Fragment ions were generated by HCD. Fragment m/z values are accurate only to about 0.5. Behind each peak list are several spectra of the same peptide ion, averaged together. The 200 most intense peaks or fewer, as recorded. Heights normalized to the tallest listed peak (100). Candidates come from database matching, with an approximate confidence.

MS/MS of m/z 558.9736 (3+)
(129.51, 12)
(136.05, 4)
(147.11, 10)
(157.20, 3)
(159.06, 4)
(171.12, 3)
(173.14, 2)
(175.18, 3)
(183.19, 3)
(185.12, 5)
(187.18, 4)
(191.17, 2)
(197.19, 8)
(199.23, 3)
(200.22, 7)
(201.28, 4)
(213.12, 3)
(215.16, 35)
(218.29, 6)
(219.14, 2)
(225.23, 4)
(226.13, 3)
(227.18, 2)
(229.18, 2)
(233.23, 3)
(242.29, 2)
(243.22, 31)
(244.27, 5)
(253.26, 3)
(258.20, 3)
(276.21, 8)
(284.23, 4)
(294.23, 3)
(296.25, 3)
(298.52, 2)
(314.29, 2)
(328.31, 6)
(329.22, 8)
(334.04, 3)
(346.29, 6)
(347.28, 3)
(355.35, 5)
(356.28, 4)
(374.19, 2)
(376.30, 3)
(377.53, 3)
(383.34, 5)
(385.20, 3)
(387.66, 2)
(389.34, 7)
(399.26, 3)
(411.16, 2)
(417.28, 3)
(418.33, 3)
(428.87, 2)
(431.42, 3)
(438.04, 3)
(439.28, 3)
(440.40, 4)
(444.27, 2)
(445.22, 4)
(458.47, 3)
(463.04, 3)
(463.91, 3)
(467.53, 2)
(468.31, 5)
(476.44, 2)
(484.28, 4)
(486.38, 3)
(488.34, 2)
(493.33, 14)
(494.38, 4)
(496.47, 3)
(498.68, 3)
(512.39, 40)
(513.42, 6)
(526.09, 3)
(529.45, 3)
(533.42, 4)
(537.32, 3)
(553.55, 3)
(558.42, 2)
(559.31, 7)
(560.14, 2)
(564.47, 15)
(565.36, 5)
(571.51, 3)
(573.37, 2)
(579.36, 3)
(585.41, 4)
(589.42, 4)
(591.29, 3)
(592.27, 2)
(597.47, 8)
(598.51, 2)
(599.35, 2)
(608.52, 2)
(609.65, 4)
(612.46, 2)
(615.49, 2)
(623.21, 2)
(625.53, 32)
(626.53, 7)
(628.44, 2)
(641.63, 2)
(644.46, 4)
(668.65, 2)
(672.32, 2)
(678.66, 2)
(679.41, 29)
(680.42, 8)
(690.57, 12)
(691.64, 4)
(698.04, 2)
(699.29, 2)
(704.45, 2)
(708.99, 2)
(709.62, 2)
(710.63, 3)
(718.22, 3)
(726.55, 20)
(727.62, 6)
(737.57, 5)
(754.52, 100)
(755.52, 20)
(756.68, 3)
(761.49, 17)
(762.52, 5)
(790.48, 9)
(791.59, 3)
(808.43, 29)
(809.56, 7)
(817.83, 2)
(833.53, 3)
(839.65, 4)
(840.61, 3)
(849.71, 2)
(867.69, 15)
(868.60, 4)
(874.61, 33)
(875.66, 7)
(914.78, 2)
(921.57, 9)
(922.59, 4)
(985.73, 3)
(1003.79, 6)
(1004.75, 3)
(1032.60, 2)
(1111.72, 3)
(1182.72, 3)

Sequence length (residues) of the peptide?
It has 14 residues.

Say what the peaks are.
147.11 y1 | 218.29 y2 | 242.29 a2 | 329.22 y3-NH3 | 346.29 y3 | 355.35 a3 | 383.34 b3 | 493.33 y4 | 512.39 b4 | 513.42 b4 isotope | 564.47 y5 | 565.36 y5 isotope | 625.53 b5 | 626.53 b5 isotope | 679.41 y6 | 680.42 y6 isotope | 726.55 a6 | 754.52 b6 | 755.52 b6 isotope | 790.48 y7-H2O | 791.59 y7-H2O isotope | 808.43 y7 | 809.56 y7 isotope | 867.69 b7 | 868.60 b7 isotope | 921.57 y8 | 922.59 y8 isotope | 1111.72 b9 | 1182.72 b10

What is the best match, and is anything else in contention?
RLIELEIEDAFQAK
Certainty: 99%

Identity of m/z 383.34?
m/z 383.34: b3, the first 3 residues (RLI), charge 1+.

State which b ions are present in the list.
b3, b4, b5, b6, b7, b9 and b10.

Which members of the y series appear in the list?
y1, y2, y3, y4, y5, y6, y7 and y8.